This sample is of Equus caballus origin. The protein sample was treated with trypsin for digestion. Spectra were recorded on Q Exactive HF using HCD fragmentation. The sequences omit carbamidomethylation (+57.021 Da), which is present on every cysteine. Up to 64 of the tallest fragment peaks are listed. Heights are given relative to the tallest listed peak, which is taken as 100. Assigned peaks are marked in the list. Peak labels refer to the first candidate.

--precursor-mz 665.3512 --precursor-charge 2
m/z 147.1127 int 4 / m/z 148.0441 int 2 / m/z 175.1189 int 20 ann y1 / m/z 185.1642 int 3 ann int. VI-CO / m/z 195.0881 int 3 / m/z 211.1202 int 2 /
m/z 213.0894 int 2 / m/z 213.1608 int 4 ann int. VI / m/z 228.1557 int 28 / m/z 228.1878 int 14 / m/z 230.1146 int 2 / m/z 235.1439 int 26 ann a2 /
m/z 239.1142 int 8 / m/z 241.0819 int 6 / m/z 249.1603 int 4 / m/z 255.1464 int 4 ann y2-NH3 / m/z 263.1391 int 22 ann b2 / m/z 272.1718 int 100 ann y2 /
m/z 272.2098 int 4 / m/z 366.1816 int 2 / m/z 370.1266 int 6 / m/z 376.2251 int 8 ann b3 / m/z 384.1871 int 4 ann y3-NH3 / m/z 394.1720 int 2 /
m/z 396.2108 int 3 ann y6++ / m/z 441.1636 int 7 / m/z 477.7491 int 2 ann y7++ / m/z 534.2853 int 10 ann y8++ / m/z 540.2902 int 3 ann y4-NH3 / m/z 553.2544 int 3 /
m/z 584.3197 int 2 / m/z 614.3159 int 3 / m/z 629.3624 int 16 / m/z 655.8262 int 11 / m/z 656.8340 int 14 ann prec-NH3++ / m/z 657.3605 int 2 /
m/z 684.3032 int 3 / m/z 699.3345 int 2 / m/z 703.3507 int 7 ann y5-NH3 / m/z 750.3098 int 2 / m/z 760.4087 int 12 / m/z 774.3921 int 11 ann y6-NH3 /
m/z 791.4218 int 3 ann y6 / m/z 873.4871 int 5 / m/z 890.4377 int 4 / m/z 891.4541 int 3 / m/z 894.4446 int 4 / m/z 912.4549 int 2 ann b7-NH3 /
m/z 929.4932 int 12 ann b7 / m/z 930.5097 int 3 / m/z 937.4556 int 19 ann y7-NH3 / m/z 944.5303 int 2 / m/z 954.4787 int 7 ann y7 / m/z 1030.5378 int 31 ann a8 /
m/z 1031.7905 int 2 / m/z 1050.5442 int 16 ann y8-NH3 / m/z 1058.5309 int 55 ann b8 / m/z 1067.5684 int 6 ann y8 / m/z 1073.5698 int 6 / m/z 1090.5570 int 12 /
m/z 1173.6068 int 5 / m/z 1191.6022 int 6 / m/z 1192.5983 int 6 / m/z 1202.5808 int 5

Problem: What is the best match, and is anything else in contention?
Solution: YVIYAYREPR
ID confidence: 0.99
Probable co-eluting peptide: QEEALMPSQAVK/2 at m/z 665.84, with y1 147.1127, y6 629.3624, y8 873.4871, y9 944.5303, y10 1073.5698